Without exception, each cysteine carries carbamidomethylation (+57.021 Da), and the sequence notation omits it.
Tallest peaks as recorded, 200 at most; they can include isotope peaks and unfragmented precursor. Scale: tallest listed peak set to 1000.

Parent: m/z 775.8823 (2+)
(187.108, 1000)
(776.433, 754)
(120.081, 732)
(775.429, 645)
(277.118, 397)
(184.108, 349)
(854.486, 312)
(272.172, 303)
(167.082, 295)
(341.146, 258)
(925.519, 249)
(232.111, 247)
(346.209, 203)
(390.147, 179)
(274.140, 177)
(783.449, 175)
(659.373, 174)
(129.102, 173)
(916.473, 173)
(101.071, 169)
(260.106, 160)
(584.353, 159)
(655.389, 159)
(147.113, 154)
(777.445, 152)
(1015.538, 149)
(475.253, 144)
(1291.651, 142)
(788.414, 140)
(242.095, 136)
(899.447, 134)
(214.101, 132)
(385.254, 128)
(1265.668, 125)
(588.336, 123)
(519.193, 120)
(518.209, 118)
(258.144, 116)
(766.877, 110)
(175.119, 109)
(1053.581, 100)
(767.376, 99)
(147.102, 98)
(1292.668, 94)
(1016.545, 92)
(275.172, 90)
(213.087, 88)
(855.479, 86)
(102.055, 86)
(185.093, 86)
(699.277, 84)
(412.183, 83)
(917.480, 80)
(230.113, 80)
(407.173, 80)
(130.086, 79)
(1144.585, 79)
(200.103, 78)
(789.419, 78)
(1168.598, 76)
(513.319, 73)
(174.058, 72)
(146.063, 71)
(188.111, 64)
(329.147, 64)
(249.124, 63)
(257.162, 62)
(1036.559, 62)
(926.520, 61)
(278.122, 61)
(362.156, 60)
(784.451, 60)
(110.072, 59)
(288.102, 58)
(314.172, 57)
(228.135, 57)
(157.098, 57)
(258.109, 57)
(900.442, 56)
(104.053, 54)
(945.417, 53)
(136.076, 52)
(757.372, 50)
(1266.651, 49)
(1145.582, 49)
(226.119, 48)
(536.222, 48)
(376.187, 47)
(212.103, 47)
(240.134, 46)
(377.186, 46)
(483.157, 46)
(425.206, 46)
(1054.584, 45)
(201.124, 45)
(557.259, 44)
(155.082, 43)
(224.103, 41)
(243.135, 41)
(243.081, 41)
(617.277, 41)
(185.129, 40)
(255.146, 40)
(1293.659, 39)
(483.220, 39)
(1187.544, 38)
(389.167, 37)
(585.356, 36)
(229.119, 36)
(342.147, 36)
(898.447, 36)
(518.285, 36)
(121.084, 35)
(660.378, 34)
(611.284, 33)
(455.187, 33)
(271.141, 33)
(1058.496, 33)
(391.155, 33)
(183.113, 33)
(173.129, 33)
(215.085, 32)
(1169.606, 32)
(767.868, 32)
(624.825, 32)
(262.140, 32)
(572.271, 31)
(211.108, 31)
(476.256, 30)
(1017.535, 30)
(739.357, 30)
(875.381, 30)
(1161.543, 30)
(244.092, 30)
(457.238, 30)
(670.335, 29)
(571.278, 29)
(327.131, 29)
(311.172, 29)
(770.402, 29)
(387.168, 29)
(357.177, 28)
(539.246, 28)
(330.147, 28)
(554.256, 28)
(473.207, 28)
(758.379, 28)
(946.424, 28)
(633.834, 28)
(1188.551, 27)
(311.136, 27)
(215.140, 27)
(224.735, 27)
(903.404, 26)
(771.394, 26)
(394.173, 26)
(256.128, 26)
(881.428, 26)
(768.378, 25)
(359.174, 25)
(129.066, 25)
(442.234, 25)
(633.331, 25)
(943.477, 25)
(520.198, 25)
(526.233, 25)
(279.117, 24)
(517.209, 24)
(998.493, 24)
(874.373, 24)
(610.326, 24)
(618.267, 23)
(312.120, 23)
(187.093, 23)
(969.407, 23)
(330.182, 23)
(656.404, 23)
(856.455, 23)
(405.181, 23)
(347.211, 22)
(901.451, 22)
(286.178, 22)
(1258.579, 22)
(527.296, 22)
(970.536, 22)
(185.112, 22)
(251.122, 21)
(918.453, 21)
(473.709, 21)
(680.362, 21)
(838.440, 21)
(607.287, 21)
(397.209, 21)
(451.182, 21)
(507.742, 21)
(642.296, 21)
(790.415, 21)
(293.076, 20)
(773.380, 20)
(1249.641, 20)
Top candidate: QMFEVQEALEAQK [near certain]
Modifications: none
Elemental formula: C67H107N17O23S
Bond coverage: 11 of 12
Protein match: Cilia- and flagella-associated protein 73 (FAP73, M1V4Y8)
Neutral mass: 1549.750 Da
Stretches of unproven order: Q1-M2
What each peak is: immonium F (120.081), a2+ (232.111), y3+ (346.209), b3-NH3+ (390.147), y6+ (659.373), y1-H2O+ (129.102), y8+ (916.473), a1+ (101.071), b2+ (260.106), y1+ (147.113), y9+ (1015.538), y4+ (475.253), y11+ (1291.651), y7+ (788.414), b2-H2O+ (242.095), y8-NH3+ (899.447), y5+ (588.336), b4-NH3+ (519.193), b4-H2O+ (518.209), y2-NH3+ (258.144), p-H2O++ (766.877), p-H2O++ iso1 (767.376), y9+ iso1 (1016.545), y2+ (275.172), immonium E (102.055), y8+ iso1 (917.480), b3+ (407.173), y1-NH3+ (130.086), y10+ (1144.585), y7+ iso1 (789.419), int QEA (329.147), y2-H2O+ (257.162), int EAL (314.172), immonium M (104.053), b8-H2O+ (945.417), y10+ iso1 (1145.582), b4+ (536.222), int FEV (376.187), b2-NH3+ (243.081), b5-H2O+ (617.277), b10-H2O+ (1187.544), b3-H2O+ (389.167), immonium F iso1 (121.084), y6+ iso1 (660.378), b9-H2O+ (1058.496), y4+ iso1 (476.256), y4-H2O+ (457.238), y7-H2O+ (770.402), int EVQ (357.177), int QEA iso1 (330.147), b8-H2O+ iso1 (946.424), b10-H2O+ iso1 (1188.551), int QEA-H2O (311.136), y7-NH3+ (771.394), b4-NH3+ iso1 (520.198), b7-H2O+ (874.373), y3+ iso1 (347.211), b11-H2O+ (1258.579)

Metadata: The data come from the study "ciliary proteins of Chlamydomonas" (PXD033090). The biological source of the sample is Chlamydomonas reinhardtii. Sample conditions: strain: 21gr (CC-1690, mt+); genotype: wild type; material: cilia. The proteins underwent trypsin digestion. Instrument: Q Exactive HF, HCD.